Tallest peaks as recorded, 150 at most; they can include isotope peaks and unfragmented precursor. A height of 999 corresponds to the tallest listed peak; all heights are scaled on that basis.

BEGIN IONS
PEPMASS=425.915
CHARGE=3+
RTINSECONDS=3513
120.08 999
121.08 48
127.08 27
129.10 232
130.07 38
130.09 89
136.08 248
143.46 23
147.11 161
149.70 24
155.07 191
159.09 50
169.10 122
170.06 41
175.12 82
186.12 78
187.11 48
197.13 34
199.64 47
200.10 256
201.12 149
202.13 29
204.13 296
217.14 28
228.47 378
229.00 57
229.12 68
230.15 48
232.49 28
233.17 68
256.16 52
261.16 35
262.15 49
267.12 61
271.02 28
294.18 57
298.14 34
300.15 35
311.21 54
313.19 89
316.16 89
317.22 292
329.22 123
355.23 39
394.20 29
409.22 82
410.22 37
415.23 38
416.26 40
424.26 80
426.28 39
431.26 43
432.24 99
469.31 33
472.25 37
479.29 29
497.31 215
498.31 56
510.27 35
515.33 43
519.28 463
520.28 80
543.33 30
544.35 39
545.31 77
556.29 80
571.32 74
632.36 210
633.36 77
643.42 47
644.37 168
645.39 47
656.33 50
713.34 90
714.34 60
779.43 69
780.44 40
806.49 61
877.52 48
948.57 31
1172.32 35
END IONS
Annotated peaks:
y(1) +K 147.11
y(2) +G 204.13
y(3) +L 317.22
y(4) +D 432.24
y(5) +S 519.28
y(6) +L 632.36
y(7) +F 779.43
b(2) +TK 230.15
b(3) +V 329.22
b(5) +PA 497.31
b(6) +F 644.37
y(1)-18 129.10
y(1)-17 130.09
y(2)-18 186.12
y(2)-17 187.11
b(3)-18 311.21
b(5)-18 479.29
a(5) 469.31
PA internal 169.10
VP internal 197.13
LS internal 201.12
DL internal 229.12
FL-28 internal 233.17
FL internal 261.16
VPAF internal 415.23
Imm-F 120.08
Imm-F isotope 121.08
LS internal isotope 202.13
b(5) isotope 498.31
y(5) isotope 520.28
y(7) isotope 780.44
Best hit: TKVPAFLSDLGK
Probability: 0.99
Modified residues: none
Molecular formula: C59H98N14O17
Matched intensity: 57%
Taxon: Homo sapiens
Residues the ladder does not order: T1-K2, P4-A5

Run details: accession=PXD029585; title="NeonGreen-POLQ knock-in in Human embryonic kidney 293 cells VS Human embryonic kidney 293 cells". In terms of species, the sample is from Homo sapiens. Sample conditions: strain: HEK-293T; material: nuclear extract; extract: mNeonGreen-Trap immunoprecipitation. Enzymatic digestion was performed using trypsin. Fragmentation was carried out by HCD, with Orbitrap Exploris 480 as the instrument.